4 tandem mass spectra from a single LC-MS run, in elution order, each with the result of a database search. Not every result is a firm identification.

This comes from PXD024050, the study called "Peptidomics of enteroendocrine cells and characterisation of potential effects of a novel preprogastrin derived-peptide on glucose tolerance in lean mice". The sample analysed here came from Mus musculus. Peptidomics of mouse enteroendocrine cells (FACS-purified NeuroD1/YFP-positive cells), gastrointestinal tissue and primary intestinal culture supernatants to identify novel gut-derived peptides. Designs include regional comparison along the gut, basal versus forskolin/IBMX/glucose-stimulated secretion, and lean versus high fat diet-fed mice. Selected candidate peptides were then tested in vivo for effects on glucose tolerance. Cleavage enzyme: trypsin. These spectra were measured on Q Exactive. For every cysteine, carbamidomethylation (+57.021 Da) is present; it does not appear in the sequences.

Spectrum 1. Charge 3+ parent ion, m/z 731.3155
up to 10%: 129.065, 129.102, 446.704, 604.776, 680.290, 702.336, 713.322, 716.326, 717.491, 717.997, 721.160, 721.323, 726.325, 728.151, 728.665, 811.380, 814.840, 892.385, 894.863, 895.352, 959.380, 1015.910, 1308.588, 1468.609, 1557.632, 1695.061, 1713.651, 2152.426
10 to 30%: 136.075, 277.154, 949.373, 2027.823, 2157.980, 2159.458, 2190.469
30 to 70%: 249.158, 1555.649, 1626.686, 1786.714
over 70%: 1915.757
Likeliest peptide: YLECASCTSLDQSCERGR
Match probability: 0.65
Assignments:
Imm-Y	136.075
a(2)	249.158
b(2)	277.154
y(7)^2	446.704
y(16)-18^2	949.373
y(11)	1308.588
y(12)	1468.609
y(13)	1555.649
y(14)	1626.686
y(15)	1786.714
y(16)	1915.757

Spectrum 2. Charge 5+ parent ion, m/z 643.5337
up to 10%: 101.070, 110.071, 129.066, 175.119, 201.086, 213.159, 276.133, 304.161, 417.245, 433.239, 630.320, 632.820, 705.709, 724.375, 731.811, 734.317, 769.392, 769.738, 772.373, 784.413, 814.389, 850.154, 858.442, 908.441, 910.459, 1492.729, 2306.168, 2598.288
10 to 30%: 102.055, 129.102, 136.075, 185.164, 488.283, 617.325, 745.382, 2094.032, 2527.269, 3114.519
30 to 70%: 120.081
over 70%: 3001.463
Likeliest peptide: VLSGEDKSNIKAAWGKIGGHGAEYGAEALER
Match probability: 0.90
Modifications: none; Theoretical neutral mass: 3212.6214 Da; Intensity explained: 63%
Assignments:
internal GA-28	101.070
Imm-E	102.055
Imm-H	110.071
internal GA	129.066
Imm-Y	136.075
y(1)	175.119
a(2)	185.164
internal AE	201.086
b(2)	213.159
y(2)	304.161
y(3)	417.245
y(4)	488.283
y(5)	617.325
y(21)^3	724.375
y(7)	745.382
b(23)^3	769.392
y(8)	908.441
y(29)-17^2	1492.729
b(23)	2306.168
y(29)	3001.463
y(30)	3114.519

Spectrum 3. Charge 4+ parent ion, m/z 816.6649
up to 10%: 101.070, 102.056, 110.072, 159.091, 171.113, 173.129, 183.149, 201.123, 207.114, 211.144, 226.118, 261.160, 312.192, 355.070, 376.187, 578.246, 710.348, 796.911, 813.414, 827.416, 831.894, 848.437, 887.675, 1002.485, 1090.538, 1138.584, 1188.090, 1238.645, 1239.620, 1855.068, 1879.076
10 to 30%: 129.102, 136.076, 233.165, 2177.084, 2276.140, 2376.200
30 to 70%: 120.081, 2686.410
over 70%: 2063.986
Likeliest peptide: LFDSDPITVVLPEEVSKDNPKFMDTVAEK
Match probability: 0.90
Modifications: none; Theoretical neutral mass: 3262.6319 Da; Intensity explained: 76%; From protein: Clusterin (Clu, Q06890); Taxon: Mus musculus
Assignments:
Imm-E	102.056
Imm-F	120.081
y(1)-18	129.102
internal VA	171.113
internal TV-28	173.129
internal PI-28	183.149
internal TV	201.123
internal PI	211.144
a(2)	233.165
b(2)	261.160
internal PIT	312.192
b(3)	376.187
b(5)	578.246
y(20)^2	1138.584
y(21)^2	1188.090
y(22)^2	1238.645
y(18)	2063.986
y(19)	2177.084
y(20)	2276.140
y(24)	2686.410

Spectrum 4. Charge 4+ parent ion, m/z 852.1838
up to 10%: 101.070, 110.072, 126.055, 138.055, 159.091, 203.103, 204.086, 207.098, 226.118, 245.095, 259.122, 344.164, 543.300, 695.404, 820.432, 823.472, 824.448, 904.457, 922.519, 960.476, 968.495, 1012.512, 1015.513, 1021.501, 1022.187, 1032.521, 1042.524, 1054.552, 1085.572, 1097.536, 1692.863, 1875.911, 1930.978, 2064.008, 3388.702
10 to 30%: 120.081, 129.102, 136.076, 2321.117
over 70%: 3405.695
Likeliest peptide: [Acetyl]-AMVSEFLKQARFLENQEQEYVQAVKSYK
Match probability: 0.90
Modifications: acetylation on the N-terminus; Theoretical neutral mass: 3404.7075 Da; Intensity explained: 71%; From protein: Annexin A1 (Anxa1, P10107); Taxon: Mus musculus
Assignments:
Imm-Q	101.070
Imm-F	120.081
y(1)-18	129.102
Imm-Y	136.076
b(2)	245.095
b(3)	344.164
y(9)^2	543.300
y(6)	695.404
y(7)	823.472
b(22)^3	904.457
y(8)	922.519
b(17)^2	1032.521
y(26)^3	1054.552
b(14)	1692.863
b(17)	2064.008
b(19)	2321.117
p	3405.695